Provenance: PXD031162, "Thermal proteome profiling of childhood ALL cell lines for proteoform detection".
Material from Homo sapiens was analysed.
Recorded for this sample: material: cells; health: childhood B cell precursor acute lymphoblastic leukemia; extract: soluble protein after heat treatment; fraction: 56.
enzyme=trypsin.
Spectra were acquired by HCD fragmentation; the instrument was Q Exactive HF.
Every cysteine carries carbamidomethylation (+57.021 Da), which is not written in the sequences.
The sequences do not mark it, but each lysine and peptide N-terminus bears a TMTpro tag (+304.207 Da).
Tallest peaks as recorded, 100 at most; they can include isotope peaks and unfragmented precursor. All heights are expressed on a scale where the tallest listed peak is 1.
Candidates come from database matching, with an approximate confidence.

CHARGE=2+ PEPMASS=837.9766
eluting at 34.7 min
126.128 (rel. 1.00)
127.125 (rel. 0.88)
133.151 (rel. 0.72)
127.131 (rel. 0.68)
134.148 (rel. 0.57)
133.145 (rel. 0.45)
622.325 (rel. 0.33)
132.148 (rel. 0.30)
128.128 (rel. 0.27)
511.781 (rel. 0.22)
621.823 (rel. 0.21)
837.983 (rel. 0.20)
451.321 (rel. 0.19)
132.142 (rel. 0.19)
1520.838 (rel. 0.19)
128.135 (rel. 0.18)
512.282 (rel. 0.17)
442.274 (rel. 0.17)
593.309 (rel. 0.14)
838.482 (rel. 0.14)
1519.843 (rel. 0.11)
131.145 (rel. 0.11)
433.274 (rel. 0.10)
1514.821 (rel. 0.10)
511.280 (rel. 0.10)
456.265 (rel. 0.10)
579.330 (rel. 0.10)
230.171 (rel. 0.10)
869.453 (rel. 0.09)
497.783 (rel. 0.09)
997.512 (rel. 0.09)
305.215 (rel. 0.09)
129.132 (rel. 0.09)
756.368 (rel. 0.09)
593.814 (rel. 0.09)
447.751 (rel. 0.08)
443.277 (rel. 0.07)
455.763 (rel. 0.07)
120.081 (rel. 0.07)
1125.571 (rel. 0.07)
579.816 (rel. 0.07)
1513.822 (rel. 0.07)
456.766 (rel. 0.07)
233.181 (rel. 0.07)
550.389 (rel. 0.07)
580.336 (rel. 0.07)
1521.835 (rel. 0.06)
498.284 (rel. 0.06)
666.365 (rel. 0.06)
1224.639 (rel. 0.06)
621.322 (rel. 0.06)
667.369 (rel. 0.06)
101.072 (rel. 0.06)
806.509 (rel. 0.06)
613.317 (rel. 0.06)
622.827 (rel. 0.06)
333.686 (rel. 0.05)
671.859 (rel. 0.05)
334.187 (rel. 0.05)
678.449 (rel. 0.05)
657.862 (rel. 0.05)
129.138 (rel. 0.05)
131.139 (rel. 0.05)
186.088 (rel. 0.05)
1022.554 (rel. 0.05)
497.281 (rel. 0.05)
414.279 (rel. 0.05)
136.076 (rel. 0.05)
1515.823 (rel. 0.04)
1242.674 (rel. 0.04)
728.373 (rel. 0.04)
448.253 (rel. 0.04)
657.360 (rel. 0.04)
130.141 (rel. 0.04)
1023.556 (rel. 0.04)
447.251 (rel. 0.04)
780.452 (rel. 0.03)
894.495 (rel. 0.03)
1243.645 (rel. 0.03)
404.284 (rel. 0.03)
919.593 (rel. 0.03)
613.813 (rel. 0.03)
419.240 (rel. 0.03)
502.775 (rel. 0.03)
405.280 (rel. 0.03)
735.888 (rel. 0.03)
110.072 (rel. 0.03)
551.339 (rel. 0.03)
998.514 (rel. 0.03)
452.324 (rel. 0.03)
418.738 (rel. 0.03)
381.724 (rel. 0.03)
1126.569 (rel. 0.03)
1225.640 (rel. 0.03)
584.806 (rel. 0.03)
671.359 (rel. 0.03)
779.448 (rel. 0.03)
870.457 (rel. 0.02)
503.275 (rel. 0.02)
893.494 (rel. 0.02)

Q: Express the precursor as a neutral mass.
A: That works out to 1673.939 Da: (m/z − 1.00728) × 2.

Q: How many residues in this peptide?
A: It has 8 residues.

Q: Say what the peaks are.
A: 451.321 -> y1 +K | 550.389 -> y2 +V | 678.449 -> y3 +Q | 806.509 -> y4 +Q | 919.593 -> y5 +L | 433.274 -> b1 +Q | 593.309 -> b2 +C | 756.368 -> b3 +Y | 869.453 -> b4 +L | 997.512 -> b5 +Q | 1125.571 -> b6 +Q | 1224.639 -> b7 +V | 405.280 -> a1 | 728.373 -> a3 | 837.983 -> parent(2+) | 101.072 -> immonium Q | 136.076 -> immonium Y | 305.215 -> tag ion | 126.128 -> tag reporter | 127.125 -> tag reporter | 127.131 -> tag reporter | 128.128 -> tag reporter | 128.135 -> tag reporter | 129.132 -> tag reporter | 129.138 -> tag reporter | 130.141 -> tag reporter | 131.139 -> tag reporter | 131.145 -> tag reporter | 132.142 -> tag reporter | 132.148 -> tag reporter | 133.145 -> tag reporter | 133.151 -> tag reporter | 134.148 -> tag reporter | 452.324 -> y1 13C | 838.482 -> parent(2+) 13C | 870.457 -> b4 13C | 998.514 -> b5 13C | 1126.569 -> b6 13C | 1225.640 -> b7 13C

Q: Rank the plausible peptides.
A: QCYLQQVK, secure, 99%